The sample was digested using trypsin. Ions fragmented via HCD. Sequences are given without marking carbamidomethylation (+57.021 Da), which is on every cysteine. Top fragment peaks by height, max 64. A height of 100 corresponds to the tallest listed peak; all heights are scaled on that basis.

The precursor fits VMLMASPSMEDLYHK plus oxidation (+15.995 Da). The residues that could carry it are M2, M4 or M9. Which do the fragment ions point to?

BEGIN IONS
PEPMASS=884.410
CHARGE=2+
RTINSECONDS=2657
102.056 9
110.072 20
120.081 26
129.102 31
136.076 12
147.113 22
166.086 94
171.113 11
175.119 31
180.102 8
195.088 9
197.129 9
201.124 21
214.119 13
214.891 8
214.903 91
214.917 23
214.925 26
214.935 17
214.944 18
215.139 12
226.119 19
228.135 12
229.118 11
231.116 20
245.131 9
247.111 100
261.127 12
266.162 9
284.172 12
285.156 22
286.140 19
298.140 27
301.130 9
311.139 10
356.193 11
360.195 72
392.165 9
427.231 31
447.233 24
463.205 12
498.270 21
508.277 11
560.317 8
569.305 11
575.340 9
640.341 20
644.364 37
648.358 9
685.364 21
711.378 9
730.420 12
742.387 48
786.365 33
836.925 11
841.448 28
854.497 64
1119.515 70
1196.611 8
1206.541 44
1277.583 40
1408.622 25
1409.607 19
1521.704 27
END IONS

b2 at 247.111, b3 at 360.195 and y13 at 1521.704 can be matched with the modification on M2, but not with it on M4. The evidence from b2 at 247.111, b3 at 360.195 and y9 at 1119.515 fits M2 and not M9. The modification resides on M2; written in full, VM(+15.99)LMASPSMEDLYHK.

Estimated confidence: firm
Peak annotations: Imm-E at 102.06, Imm-H at 110.07, y1-18 at 129.10, Imm-Y at 136.08, y1 at 147.11, b2 at 247.11, y2-18 at 266.16, y2 at 284.17, b3 at 360.20, internal-M(+15.99)LM at 392.17, y3 at 447.23, internal-M(+15.99)LMA at 463.21, y4 at 560.32, y9 at 1119.52, y10 at 1206.54, y11 at 1277.58, y12 at 1408.62, y13 at 1521.70